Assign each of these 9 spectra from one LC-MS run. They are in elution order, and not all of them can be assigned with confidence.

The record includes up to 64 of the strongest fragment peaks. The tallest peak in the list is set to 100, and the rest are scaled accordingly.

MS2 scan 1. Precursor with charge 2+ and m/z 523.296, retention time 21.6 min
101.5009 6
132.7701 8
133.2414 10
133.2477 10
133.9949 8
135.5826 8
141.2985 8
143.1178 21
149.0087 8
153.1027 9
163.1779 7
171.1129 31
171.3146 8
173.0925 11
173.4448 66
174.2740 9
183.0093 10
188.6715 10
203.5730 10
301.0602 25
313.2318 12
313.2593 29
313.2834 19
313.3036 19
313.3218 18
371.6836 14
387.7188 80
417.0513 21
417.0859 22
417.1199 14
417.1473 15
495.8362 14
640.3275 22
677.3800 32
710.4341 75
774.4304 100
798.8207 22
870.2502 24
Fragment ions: -
Rank 1: unknown
Neutral mass: 1044.577 Da

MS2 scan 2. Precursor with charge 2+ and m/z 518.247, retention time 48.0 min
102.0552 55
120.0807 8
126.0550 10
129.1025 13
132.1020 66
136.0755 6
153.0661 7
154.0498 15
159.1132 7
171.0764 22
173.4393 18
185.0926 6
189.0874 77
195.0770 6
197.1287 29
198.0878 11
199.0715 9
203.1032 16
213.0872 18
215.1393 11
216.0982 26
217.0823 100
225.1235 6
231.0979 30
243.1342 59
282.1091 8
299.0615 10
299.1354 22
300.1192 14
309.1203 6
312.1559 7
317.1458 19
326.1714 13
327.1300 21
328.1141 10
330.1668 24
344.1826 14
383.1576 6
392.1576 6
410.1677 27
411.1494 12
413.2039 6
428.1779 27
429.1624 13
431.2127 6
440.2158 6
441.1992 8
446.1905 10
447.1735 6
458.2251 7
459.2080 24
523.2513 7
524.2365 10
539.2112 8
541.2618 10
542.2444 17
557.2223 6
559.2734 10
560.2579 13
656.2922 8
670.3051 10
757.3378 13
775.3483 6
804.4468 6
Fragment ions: 132.1020 (y1 +L); 217.0823 (b2 +SE); 330.1668 (b3 +I); 459.2080 (b4 +E); 560.2579 (b5 +T); 775.3483 (b7 +NT); 243.1342 (y2-H2O); 344.1826 (y3-H2O); 458.2251 (y4-H2O); 559.2734 (y5-H2O); 199.0715 (b2-H2O); 312.1559 (b3-H2O); 441.1992 (b4-H2O); 542.2444 (b5-H2O); 656.2922 (b6-H2O); 757.3378 (b7-H2O); 189.0874 (a2); 431.2127 (a4); 198.0878 (internal-TN-H2O); 203.1032 (internal-ET-CO); 213.0872 (internal-ET-H2O); 216.0982 (internal-TN); 231.0979 (internal-ET); 299.1354 (internal-TNT-H2O); 317.1458 (internal-TNT); 446.1905 (internal-ETNT); 102.0552 (immonium E)
Rank 1: SEIETNTEL
Confidence: high, 95%
Other possibilities: none found
Modifications: none
Monoisotopic mass: 1034.4768 Da
From protein: Zinc finger protein 318 (ZNF318, Q5VUA4)
Neutral mass: 1034.479 Da

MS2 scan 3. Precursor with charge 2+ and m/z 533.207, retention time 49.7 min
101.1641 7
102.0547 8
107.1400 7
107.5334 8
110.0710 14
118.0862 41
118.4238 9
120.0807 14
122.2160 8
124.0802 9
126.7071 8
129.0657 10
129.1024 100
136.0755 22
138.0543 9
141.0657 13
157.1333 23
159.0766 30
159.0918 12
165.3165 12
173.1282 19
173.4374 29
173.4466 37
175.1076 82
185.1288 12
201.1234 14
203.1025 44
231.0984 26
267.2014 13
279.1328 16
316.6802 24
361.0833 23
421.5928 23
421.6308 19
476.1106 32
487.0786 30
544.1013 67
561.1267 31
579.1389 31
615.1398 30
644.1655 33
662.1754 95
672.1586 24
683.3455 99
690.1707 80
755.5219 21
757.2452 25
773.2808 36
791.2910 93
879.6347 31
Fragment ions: -
Rank 1: not identified
Neutral mass: 1064.399 Da

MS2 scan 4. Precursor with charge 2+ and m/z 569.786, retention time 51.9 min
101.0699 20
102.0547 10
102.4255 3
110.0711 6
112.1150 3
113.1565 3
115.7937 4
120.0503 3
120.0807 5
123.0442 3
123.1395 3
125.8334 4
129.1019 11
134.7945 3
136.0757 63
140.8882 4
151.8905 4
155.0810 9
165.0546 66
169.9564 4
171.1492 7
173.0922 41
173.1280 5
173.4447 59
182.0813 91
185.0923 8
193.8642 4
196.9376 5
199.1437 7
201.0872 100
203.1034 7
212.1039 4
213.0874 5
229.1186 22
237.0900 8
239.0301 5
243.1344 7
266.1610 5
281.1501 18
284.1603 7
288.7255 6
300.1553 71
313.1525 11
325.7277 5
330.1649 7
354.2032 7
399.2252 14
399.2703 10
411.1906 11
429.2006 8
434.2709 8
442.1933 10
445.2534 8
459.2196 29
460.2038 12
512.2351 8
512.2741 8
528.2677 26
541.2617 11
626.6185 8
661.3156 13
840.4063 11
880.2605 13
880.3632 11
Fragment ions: 182.0813 (y1 +Y); 281.1501 (y2 +V); 201.0872 (b2 +AE); 300.1553 (b3 +V); 399.2252 (b4 +V); 528.2677 (b5 +E); 840.4063 (b8-H2O); 173.0922 (a2); 171.1492 (internal-VV-CO); 185.0923 (internal-TT-H2O); 199.1437 (internal-VV); 203.1034 (internal-TT); 229.1186 (internal-EV); 330.1649 (internal-VET); 460.2038 (internal-ETTQ); 101.0699 (immonium Q); 102.0547 (immonium E); 136.0757 (immonium Y)
Rank 1: AEVVETTQVY
Confidence: high, 95%
Other possibilities: none found
Modifications: none
Monoisotopic mass: 1137.5554 Da
From protein: Plectin (PLEC, Q15149)
Neutral mass: 1137.557 Da

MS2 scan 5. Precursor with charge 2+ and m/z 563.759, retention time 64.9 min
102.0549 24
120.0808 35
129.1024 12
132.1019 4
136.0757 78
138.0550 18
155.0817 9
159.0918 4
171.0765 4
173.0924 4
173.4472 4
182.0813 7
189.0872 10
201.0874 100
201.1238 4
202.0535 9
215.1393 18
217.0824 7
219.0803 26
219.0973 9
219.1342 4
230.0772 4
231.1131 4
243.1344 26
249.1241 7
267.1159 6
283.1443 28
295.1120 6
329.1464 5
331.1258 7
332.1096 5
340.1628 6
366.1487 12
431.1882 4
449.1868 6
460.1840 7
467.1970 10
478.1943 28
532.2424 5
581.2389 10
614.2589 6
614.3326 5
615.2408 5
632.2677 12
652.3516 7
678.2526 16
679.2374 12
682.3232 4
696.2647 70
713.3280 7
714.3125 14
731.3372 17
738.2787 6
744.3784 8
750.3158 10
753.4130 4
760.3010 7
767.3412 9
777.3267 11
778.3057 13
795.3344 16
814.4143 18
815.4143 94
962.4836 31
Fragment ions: 219.0973 (y2 +EA); 219.0803 (b2 +AM(ox)); 366.1487 (b3 +F); 467.1970 (b4 +T); 581.2389 (b5 +N); 696.2647 (b6 +D); 795.3344 (b7 +V); 201.0874 (y2-H2O); 155.0817 (b2-CH4SO); 449.1868 (b4-H2O); 632.2677 (b6-CH4SO); 678.2526 (b6-H2O); 679.2374 (b6-NH3); 731.3372 (b7-CH4SO); 777.3267 (b7-H2O); 778.3057 (b7-NH3); 767.3412 (a7); 329.1464 (internal-NDV); 331.1258 (internal-TND); 478.1943 (internal-FTND); 102.0549 (immonium E); 120.0808 (immonium F)
Rank 1: AM(ox)FTNDVLEA
Confidence: very high, 99%
Other possibilities: none found
Modifications: oxidation on M2
Monoisotopic mass: 1125.5012 Da
From protein: Kelch-like protein 4 (KLHL4, Q9C0H6)
Neutral mass: 1125.503 Da

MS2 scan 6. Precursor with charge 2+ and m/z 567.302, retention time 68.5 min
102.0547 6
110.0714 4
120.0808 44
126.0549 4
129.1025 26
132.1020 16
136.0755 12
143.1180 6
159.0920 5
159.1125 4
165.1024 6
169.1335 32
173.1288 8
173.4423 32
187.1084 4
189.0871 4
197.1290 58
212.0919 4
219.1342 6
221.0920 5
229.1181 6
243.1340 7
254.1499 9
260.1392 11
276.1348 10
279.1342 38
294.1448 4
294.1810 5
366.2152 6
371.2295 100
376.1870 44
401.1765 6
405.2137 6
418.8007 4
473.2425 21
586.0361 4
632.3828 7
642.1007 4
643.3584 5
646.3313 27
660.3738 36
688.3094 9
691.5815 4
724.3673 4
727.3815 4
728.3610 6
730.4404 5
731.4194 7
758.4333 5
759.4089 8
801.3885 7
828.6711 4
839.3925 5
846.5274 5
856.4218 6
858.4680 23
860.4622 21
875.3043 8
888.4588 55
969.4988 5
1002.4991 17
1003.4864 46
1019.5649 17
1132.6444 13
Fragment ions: 132.1020 (y1 +L); 858.4680 (y7); 276.1348 (b2 +FQ); 646.3313 (b5 +VRD); 759.4089 (b6 +I); 888.4588 (b7 +E); 1002.4991 (b8 +N); 229.1181 (y2-NH3); 969.4988 (y8-NH3); 731.4194 (a6); 860.4622 (a7); 102.0547 (immonium E); 120.0808 (immonium F)
Rank 1: FQVRDIENL
Confidence: high, 85%
Other possibilities: none found
Modifications: none
Monoisotopic mass: 1132.5877 Da
From protein: Amino acid transporter heavy chain SLC3A2 (SLC3A2, P08195)
Neutral mass: 1132.589 Da

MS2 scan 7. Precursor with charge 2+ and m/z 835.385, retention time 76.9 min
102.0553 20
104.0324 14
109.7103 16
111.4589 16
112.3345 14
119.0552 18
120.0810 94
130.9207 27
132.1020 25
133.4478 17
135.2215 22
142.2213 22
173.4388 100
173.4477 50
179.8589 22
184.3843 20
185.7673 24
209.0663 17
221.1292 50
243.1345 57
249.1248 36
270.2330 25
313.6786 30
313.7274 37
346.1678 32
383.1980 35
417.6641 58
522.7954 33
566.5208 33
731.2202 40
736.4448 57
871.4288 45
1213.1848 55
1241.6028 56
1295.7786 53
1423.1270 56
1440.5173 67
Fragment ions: -
Rank 1: no peptide assigned
Neutral mass: 1668.755 Da

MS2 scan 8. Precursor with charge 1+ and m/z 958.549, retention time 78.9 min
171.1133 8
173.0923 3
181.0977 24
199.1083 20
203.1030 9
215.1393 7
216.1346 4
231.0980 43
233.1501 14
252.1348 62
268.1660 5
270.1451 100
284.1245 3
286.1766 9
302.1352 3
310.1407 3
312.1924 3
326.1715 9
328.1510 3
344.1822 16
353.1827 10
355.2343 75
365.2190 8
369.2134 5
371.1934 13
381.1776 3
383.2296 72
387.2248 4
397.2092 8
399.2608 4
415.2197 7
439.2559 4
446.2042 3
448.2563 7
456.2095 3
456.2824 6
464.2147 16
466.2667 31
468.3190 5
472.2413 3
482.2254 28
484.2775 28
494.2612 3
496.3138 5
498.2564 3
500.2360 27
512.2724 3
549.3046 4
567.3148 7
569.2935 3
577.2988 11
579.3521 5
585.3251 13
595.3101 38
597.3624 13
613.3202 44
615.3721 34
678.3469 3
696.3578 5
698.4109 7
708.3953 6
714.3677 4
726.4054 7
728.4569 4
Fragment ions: 233.1501 (y2 +TI); 615.3721 (y6); 728.4569 (y7 +I); 231.0980 (b2 +TE); 344.1822 (b3 +I); 613.3202 (b6 +PTA); 726.4054 (b7 +I); 215.1393 (y2-H2O); 399.2608 (y4-H2O); 597.3624 (y6-H2O); 595.3101 (b6-H2O); 708.3953 (b7-H2O); 203.1030 (a2); 585.3251 (a6); 698.4109 (a7); 252.1348 (internal-PTA-H2O); 268.1660 (internal-TAI-H2O); 270.1451 (internal-PTA); 286.1766 (internal-TAI); 312.1924 (internal-IPT); 383.2296 (internal-IPTA); 387.2248 (internal-TAIT); 484.2775 (internal-PTAIT)
Rank 1: TEIPTAITI
Confidence: high, 90%
Other possibilities: none found
Modifications: none
Monoisotopic mass: 957.5383 Da
From protein: Inositol 1,4,5-trisphosphate-gated calcium channel ITPR3 (ITPR3, Q14573)
Neutral mass: 957.542 Da

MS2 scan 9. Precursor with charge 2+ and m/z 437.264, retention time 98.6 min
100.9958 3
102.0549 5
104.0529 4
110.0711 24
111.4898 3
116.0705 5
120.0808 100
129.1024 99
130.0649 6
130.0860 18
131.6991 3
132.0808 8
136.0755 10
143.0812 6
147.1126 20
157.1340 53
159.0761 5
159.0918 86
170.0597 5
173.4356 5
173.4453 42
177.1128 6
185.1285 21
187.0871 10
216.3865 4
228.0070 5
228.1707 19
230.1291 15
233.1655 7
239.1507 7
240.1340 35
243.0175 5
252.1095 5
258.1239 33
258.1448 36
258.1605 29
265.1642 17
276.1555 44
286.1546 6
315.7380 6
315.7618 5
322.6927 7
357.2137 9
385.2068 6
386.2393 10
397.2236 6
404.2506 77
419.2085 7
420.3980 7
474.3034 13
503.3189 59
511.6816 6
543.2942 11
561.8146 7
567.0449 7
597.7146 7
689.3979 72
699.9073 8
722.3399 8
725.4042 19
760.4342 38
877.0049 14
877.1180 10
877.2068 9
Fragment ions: -
Rank 1: none found
Neutral mass: 872.513 Da

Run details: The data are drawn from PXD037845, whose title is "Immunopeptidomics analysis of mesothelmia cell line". The biological material was derived from Homo sapiens. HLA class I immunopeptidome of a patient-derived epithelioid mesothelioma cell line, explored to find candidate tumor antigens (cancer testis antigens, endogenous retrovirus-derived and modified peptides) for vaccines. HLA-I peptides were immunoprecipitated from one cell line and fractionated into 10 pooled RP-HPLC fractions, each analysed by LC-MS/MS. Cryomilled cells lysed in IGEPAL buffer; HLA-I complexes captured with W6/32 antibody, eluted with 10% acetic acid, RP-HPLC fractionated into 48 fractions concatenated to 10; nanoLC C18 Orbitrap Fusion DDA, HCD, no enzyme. Note that the peptides were measured with no protease digestion. MS instrument: Orbitrap Fusion.